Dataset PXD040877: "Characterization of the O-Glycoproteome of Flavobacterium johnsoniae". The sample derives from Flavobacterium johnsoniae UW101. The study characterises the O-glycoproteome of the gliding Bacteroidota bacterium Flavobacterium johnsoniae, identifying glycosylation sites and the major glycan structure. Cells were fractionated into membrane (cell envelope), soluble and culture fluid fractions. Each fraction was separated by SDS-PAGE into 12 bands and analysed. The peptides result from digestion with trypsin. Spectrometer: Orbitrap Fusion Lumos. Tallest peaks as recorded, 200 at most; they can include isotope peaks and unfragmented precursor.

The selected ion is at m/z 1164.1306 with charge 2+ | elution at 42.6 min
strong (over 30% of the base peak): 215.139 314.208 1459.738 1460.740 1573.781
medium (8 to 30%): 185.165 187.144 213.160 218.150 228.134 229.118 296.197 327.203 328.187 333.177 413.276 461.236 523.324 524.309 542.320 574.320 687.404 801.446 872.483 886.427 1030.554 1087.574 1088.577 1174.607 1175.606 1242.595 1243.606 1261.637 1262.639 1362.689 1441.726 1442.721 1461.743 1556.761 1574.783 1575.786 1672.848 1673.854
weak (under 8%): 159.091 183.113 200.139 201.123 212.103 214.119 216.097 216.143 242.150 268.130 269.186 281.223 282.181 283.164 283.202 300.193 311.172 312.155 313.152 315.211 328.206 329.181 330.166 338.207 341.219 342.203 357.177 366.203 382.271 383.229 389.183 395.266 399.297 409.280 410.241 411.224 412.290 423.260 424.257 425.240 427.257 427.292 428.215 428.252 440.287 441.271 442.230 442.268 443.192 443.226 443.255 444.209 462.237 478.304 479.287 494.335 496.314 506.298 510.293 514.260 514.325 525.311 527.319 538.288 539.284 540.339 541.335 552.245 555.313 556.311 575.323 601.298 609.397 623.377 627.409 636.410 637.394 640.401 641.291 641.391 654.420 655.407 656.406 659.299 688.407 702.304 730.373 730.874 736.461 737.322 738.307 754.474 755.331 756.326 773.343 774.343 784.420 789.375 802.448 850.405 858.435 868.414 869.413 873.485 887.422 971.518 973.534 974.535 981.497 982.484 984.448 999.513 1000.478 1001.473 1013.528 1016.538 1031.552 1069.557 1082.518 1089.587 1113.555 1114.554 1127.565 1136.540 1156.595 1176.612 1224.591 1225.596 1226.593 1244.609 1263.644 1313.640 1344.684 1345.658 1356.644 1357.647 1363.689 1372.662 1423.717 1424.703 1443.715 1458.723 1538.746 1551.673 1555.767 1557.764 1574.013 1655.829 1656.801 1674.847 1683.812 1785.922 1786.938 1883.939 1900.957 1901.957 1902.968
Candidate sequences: {"TIVINLVNPTSSGGTANLLQDAK at M+1": "medium", "TIVIN[+0.9840]LVNPTSSGGTANLLQDAK": "very low"}
Protein: Hypothetical lipoprotein (Fjoh_0823, A5FLQ8); Protein positions: 302-324; Taxon: Flavobacterium johnsoniae
Labelled peaks for the first candidate: 218.15 -> y(2), 333.18 -> y(3), 461.24 -> y(4), 574.32 -> y(5), 687.40 -> y(6), 801.45 -> y(7), 872.48 -> y(8), 973.53 -> y(9), 1030.55 -> y(10), 1087.57 -> y(11), 1174.61 -> y(12), 1261.64 -> y(13), 1362.69 -> y(14), 1459.74 -> y(15), 730.37 -> y(15)++, 1573.78 -> y(16), 1672.85 -> y(17), 1785.92 -> y(18), 215.14 -> b(2), 314.21 -> b(3), 427.29 -> b(4), 541.34 -> b(5), 654.42 -> b(6), 200.14 -> y(2)-H2O, 201.12 -> y(2)-NH3, 443.23 -> y(4)-H2O, 444.21 -> y(4)-NH3, 784.42 -> y(7)-NH3, 1013.53 -> y(10)-NH3, 1069.56 -> y(11)-H2O, 1156.60 -> y(12)-H2O, 1344.68 -> y(14)-H2O, 1345.66 -> y(14)-NH3, 1441.73 -> y(15)-H2O, 1555.77 -> y(16)-H2O, 1556.76 -> y(16)-NH3, 1655.83 -> y(17)-NH3, 296.20 -> b(3)-H2O, 409.28 -> b(4)-H2O, 523.32 -> b(5)-H2O, 524.31 -> b(5)-NH3, 636.41 -> b(6)-H2O, 637.39 -> b(6)-NH3, 736.46 -> b(7)-NH3, 187.14 -> a(2), 399.30 -> a(4), 185.17 -> int. IV-CO, 212.10 -> int. NP, 213.16 -> int. IV, 214.12 -> int. VN, 216.10 -> int. GGT, 228.13 -> int. IN, 242.15 -> int. LQ, 311.17 -> int. VNP, 313.15 -> int. NPT, 327.20 -> int. VIN, 341.22 -> int. INL, 357.18 -> int. LQD, 424.26 -> int. LVNP, 428.22 -> int. LQDA, 440.29 -> int. IVIN, 216.14 -> b(2) iso1, 315.21 -> b(3) iso1, 328.21 -> int. VIN iso1, 462.24 -> y(4) iso1, 525.31 -> b(5)-NH3 iso1, 575.32 -> y(5) iso1, 688.41 -> y(6) iso1, 730.87 -> y(15)++ iso1, 802.45 -> y(7) iso1, 873.49 -> y(8) iso1, 974.54 -> y(9) iso1, 1031.55 -> y(10) iso1, 1088.58 -> y(11) iso1, 1089.59 -> y(11) iso2, 1175.61 -> y(12) iso1, 1176.61 -> y(12) iso2, 1262.64 -> y(13) iso1, 1263.64 -> y(13) iso2, 1363.69 -> y(14) iso1, 1442.72 -> y(15)-H2O iso1, 1443.72 -> y(15)-H2O iso2, 1460.74 -> y(15) iso1, 1461.74 -> y(15) iso2, 1557.76 -> y(16)-NH3 iso1, 1574.78 -> y(16) iso1, 1575.79 -> y(16) iso2, 1673.85 -> y(17) iso1, 1674.85 -> y(17) iso2, 1786.94 -> y(18) iso1